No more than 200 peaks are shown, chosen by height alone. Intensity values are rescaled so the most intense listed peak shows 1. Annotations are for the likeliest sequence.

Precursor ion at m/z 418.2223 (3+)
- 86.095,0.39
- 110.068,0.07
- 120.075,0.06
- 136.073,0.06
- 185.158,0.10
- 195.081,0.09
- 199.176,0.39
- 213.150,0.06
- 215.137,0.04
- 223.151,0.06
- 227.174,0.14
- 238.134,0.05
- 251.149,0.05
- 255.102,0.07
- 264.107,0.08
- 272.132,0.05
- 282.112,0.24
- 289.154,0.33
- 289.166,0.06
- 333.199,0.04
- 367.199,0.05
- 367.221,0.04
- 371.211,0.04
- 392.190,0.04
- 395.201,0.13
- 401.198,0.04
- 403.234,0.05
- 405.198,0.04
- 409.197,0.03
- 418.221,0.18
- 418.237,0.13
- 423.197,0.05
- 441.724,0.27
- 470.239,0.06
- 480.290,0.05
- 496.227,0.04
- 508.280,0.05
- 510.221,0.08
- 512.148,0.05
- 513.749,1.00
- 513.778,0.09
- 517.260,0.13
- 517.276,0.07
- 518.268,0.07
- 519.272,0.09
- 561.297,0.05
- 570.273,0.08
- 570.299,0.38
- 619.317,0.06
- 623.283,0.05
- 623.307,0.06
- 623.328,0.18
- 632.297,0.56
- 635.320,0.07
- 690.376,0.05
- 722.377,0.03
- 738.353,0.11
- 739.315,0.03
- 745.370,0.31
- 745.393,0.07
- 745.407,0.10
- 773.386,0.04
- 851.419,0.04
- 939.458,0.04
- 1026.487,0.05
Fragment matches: 289.17 y2, 517.28 y4, 632.30 y5, 745.39 y6, 441.72 y7^2, 939.46 y8, 470.24 y8^2, 1026.49 y9, 513.75 y9^2, 570.30 y10^2, 227.17 b2, 508.28 b5, 272.13 y2-NH3, 561.30 y10-H2O^2, 199.18 a2, 480.29 a5, 251.15 internal HI, 395.20 internal ISGH, 423.20 internal GHID, 86.10 imm(L/I), 110.07 imm(H)
Assignment: IISGHIDLDNR
Conf.: firm
Formula: C53H89N17O18; Theoretical neutral mass: 1251.6571 Da; Cleavages seen: 8 of 10; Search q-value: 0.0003; Species: Homo sapiens; Observed mass: 1251.645 Da

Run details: Organism(s): Homo sapiens. Experimental condition: strain: induced pluripotent stem cell line 606A1, passage 46; material: cell lysate. The peptides come from proteins digested with trypsin. Mass spectrometer: TripleTOF 5600.